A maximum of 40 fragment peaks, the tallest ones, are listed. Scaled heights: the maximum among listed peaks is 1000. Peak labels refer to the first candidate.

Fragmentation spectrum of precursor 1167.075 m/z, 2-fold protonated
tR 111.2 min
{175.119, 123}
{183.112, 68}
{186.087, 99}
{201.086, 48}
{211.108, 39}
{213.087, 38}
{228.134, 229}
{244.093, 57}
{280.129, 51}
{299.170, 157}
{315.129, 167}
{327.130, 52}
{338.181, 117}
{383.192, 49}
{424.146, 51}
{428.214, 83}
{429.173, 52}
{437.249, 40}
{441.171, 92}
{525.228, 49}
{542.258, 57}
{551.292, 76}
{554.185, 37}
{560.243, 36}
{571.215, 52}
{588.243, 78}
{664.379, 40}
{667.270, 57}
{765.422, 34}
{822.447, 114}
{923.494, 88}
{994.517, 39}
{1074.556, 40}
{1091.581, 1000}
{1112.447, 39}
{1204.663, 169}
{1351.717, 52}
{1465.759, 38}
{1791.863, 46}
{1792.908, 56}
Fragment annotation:
175.119 → y1 +R
338.181 → y2 +Y
437.249 → y3 +V
551.292 → y4 +N
664.379 → y5 +L
765.422 → y6 +T
822.447 → y7 +G
923.494 → y8 +T
994.517 → y9 +A
1091.581 → y10 +P
1204.663 → y11 +L
1351.717 → y12 +F
1465.759 → y13 +N
228.134 → b2 +IN
299.170 → b3 +A
428.214 → b4 +E
542.258 → b5 +N
1074.556 → y10-NH3
211.108 → b2-NH3
525.228 → b5-NH3
1112.447 → b10-NH3
186.087 → internal NA
201.086 → internal AE
213.087 → internal PD
244.093 → internal EN
315.129 → internal NAE
327.130 → internal NPD
429.173 → internal NAEN
441.171 → internal NPDN
588.243 → internal PDNNF
Candidate sequences:
1. INAENPDNNFLPATGTLNVYR (prob. 99%)
Mods: none
Bond coverage: 17 of 20
Stretches of unproven order: I1-N2, P6-N8

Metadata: Digestion was done with trypsin. MS2 spectra: HCD, acquired on Q Exactive.